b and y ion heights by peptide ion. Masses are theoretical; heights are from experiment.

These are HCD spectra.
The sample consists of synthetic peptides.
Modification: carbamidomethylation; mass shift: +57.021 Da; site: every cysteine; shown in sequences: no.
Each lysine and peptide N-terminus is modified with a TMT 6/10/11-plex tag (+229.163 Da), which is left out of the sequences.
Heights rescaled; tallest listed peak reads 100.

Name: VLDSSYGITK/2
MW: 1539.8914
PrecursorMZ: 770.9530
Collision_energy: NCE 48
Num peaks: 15
329.239 100 b(1)
376.276 52 y(1)
442.323 26 b(2)
477.323 47 y(2)
557.350 82 b(3)
590.407 7 y(3)
644.382 21 b(4)
647.429 19 y(4)
731.414 20 b(5)
810.492 6 y(5)
894.477 9 b(6)
951.498 16 b(7)
984.556 7 y(7)
1064.583 3 b(8)
1212.667 3 y(9)

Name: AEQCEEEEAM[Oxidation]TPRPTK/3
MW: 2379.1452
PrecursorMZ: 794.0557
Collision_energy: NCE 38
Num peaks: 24
287.692 7 y(3)++
301.207 41 b(1)
376.276 25 y(1)
414.269 100 y(5)++
430.250 59 b(2)
464.793 23 y(6)++
477.323 9 y(2)
558.308 38 b(3)
573.829 16 y(8)++
574.376 100 y(3)
638.350 9 y(9)++
702.871 6 y(10)++
718.339 27 b(4)
767.393 37 y(11)++
827.530 16 y(5)
847.382 35 b(5)
911.929 4 y(13)++
928.578 5 y(6)
975.959 7 y(14)++
976.424 40 b(6)
1040.480 5 y(15)++
1105.467 32 b(7)
1234.510 30 b(8)
1305.547 15 b(9)

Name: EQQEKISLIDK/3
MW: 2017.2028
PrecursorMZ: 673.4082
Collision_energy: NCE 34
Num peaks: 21
359.213 32 b(1)
376.276 100 y(1)
487.271 11 b(2)
491.303 29 y(2)
551.319 51 b(5)++
604.387 25 y(3)
607.861 43 b(6)++
615.330 7 b(3)
637.926 25 y(7)++
651.377 41 b(7)++
702.447 7 y(8)++
707.919 25 b(8)++
717.471 11 y(4)
744.373 10 b(4)
764.461 12 b(9)++
766.477 5 y(9)++
804.503 20 y(5)
821.974 39 b(10)++
830.506 11 y(10)++
917.587 7 y(6)
1101.630 1 b(5)

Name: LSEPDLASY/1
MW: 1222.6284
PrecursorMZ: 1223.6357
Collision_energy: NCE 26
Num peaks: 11
343.254 18 b(1)
430.286 12 b(2)
559.329 100 b(3)
656.382 4 b(4)
665.314 19 y(6)
771.409 90 b(5)
794.357 2 y(7)
881.389 3 y(8)
884.493 43 b(6)
955.530 63 b(7)
1042.562 30 b(8)

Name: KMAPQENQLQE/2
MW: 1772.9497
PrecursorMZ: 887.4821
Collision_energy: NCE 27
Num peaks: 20
276.119 10 y(2)
389.203 4 y(3)
507.812 4 b(5)++
517.262 1 y(4)
572.333 10 b(6)++
587.428 7 b(1)
629.355 15 b(7)++
631.305 1 y(5)
693.384 100 b(8)++
718.469 7 b(2)
749.926 93 b(9)++
789.506 29 b(3)
813.956 88 b(10)++
985.458 10 y(8)
1014.617 5 b(5)
1056.496 2 y(9)
1143.660 7 b(6)
1257.703 7 b(7)
1385.761 7 b(8)
1498.845 7 b(9)

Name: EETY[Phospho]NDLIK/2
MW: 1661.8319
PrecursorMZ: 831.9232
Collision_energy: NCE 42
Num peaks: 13
359.213 53 b(1)
376.276 100 y(1)
488.255 42 b(2)
489.360 31 y(2)
589.303 24 b(3)
602.444 38 y(3)
717.471 9 y(4)
831.514 7 y(5)
946.376 9 b(5)
1061.403 42 b(6)
1074.543 2 y(6)
1174.487 10 b(7)
1287.571 5 b(8)

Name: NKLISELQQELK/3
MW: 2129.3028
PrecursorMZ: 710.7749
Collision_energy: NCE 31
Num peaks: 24
351.239 7 b(2)++
376.276 46 y(1)
407.781 21 b(3)++
437.763 4 y(5)++
464.323 50 b(4)++
489.360 46 y(2)
507.839 14 b(5)++
572.361 79 b(6)++
618.402 46 y(3)
628.903 79 b(7)++
692.932 100 b(8)++
746.461 57 y(4)
756.961 46 b(9)++
821.482 57 b(10)++
874.520 32 y(5)
878.024 18 b(11)++
927.639 7 b(4)
987.604 68 y(6)
1014.671 4 b(5)
1116.646 4 y(7)
1143.714 11 b(6)
1203.678 18 y(8)
1256.798 11 b(7)
1384.856 7 b(8)

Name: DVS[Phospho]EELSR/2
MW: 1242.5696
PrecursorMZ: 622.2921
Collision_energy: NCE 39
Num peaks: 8
175.119 100 y(1)
262.151 20 y(2)
345.197 85 b(1)
375.235 64 y(3)
444.266 19 b(2)
504.278 36 y(4)
633.320 21 y(5)
869.349 7 b(5)

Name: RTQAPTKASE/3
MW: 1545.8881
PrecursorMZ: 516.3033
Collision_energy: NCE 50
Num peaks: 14
148.060 42 y(1)
193.639 34 b(1)++
235.092 17 y(2)
308.192 41 b(3)++
343.711 22 b(4)++
386.271 32 b(1)
392.237 16 b(5)++
487.319 100 b(2)
615.378 19 b(3)
663.387 31 y(4)
686.415 27 b(4)
764.435 28 y(5)
861.488 32 y(6)
884.515 38 b(6)

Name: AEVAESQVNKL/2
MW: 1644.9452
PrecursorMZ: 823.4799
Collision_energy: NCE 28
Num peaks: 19
301.207 33 b(1)
430.250 61 b(2)
489.360 20 y(2)
529.318 53 b(3)
600.355 30 b(4)
603.403 36 y(3)
702.471 20 y(4)
729.398 45 b(5)
757.933 100 b(10)++
816.430 15 b(6)
830.530 13 y(5)
917.562 31 y(6)
944.489 14 b(7)
1043.557 15 b(8)
1046.604 16 y(7)
1117.641 27 y(8)
1157.600 7 b(9)
1216.710 15 y(9)
1345.752 11 y(10)

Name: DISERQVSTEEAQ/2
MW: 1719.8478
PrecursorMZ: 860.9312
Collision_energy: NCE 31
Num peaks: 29
147.076 23 y(1)
218.114 14 y(2)
345.197 24 b(1)
347.156 2 y(3)
458.281 5 b(2)
476.199 2 y(4)
479.761 4 b(6)++
529.296 8 b(7)++
545.313 4 b(3)
572.812 6 b(8)++
577.246 2 y(5)
623.335 8 b(9)++
664.278 2 y(6)
674.356 14 b(4)
687.857 37 b(10)++
752.378 100 b(11)++
787.897 83 b(12)++
830.457 6 b(5)
958.516 2 b(6)
1047.506 7 y(9)
1057.584 5 b(7)
1144.616 3 b(8)
1176.549 3 y(10)
1245.664 2 b(9)
1263.581 6 y(11)
1374.706 6 b(10)
1376.665 15 y(12)
1503.749 7 b(11)
1574.786 5 b(12)

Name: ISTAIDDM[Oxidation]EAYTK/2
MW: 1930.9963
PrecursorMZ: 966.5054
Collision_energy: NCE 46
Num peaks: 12
343.254 100 b(1)
376.276 81 y(1)
430.286 80 b(2)
477.323 47 y(2)
531.334 83 b(3)
602.371 76 b(4)
640.387 22 y(3)
711.424 16 y(4)
715.455 18 b(5)
830.482 26 b(6)
840.466 6 y(5)
945.509 36 b(7)

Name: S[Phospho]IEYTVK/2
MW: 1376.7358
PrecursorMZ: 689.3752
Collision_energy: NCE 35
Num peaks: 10
376.276 100 y(1)
397.169 46 b(1)
475.344 35 y(2)
510.253 1 b(2)
576.392 37 y(3)
639.295 13 b(3)
739.455 30 y(4)
802.359 4 b(4)
868.498 18 y(5)
981.582 14 y(6)

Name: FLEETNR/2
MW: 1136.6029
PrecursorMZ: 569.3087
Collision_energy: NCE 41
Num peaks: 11
175.119 100 y(1)
289.162 14 y(2)
377.239 81 b(1)
390.210 49 y(3)
490.323 69 b(2)
519.252 42 y(4)
619.365 99 b(3)
648.295 21 y(5)
748.408 69 b(4)
761.379 37 y(6)
849.456 14 b(5)